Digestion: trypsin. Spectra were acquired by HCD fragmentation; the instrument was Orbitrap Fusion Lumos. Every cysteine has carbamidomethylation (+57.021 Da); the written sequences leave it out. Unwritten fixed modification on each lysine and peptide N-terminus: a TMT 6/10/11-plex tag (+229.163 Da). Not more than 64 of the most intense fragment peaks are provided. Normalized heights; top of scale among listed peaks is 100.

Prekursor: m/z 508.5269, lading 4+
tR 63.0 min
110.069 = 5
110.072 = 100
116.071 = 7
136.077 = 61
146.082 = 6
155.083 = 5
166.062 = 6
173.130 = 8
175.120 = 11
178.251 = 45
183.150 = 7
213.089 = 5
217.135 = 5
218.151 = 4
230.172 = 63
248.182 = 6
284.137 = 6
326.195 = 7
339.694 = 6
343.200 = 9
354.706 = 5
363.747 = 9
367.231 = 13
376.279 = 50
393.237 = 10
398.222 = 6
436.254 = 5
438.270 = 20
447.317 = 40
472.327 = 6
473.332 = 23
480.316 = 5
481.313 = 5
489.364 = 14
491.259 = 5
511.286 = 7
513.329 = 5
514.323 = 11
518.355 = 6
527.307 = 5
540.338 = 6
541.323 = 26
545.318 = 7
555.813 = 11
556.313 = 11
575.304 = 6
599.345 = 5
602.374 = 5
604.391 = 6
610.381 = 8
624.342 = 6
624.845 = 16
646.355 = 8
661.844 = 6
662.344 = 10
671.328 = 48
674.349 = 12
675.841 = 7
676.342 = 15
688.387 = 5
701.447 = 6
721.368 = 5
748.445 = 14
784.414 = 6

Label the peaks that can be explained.
H immonium at 110.072, Y immonium at 136.077, cleaved tag at 230.172, y_1+ at 376.279, b_1+ at 393.237, y_2+ at 447.317, y_7++ at 527.307, y_8++ at 555.813, y_8++ isotope at 556.313, y_3+ at 610.381, y_9++ at 624.342, b_3+ at 671.328, b_9++ at 675.841, b_4+ at 784.414

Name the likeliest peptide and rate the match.
YYDIHGRSEAYAK 0.99

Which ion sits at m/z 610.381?
m/z 610.381 is assigned as y_3+, that is, the last 3 residues (YAK), charge 1+.

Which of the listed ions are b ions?
b1, b3, b4 and b9.

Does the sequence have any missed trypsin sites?
1 left uncut: after R7.

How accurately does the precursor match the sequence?
That is an error of +7.8 ppm, since the calculated m/z is 508.5230.